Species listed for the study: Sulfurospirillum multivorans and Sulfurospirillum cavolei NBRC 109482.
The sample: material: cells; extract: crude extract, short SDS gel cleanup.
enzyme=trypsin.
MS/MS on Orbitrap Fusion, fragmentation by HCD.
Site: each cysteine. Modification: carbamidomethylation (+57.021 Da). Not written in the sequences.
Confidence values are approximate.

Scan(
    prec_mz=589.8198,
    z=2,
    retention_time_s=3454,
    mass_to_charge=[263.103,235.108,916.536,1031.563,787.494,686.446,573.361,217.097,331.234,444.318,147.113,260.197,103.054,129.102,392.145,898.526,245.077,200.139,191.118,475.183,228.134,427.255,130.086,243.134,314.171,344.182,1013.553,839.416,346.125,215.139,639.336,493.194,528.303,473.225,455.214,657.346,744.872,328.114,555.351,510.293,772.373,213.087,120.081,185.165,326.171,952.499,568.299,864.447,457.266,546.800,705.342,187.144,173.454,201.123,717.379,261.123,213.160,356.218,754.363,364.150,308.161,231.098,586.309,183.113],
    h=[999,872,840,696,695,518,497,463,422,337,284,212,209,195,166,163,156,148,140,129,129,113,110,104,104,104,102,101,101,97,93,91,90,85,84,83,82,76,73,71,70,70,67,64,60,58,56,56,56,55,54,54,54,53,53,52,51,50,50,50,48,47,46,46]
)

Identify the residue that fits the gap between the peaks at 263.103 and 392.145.
They sit 129.042 apart, and that matches glutamate (E) (residue mass 129.043).

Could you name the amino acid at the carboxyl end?
Lysine (K)

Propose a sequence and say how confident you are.
1. FDETIEIALK: high

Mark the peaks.
120.081 (imm(F)), 129.102 (y1-H2O), 130.086 (y1-NH3), 147.113 (y1), 187.144 (int TI-CO), 213.087 (int ET-H2O), 215.139 (int TI), 231.098 (int ET), 235.108 (a2), 243.134 (int IE), 245.077 (int DE), 260.197 (y2), 263.103 (b2), 314.171 (int EIA), 326.171 (int ETI-H2O), 328.114 (int DET-H2O), 331.234 (y3), 344.182 (int ETI), 346.125 (int DET), 356.218 (int IEI), 364.150 (a3), 392.145 (b3), 427.255 (int IEIA), 444.318 (y4), 457.266 (int TIEI), 473.225 (int ETIE), 475.183 (b4-H2O), 493.194 (b4), 555.351 (y5-H2O), 573.361 (y5), 686.446 (y6), 787.494 (y7), 898.526 (y8-H2O), 916.536 (y8), 1013.553 (y9-H2O), 1031.563 (y9)

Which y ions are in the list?
y1, y2, y3, y4, y5, y6, y7, y8 and y9.

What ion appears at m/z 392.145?
The ion observed at m/z 392.145 is b3. It represents the first 3 residues (FDE), charge 1+.

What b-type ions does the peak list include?
b2, b3 and b4.

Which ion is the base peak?
It is b2 at m/z 263.103: the first 2 residues (FD), charge 1+.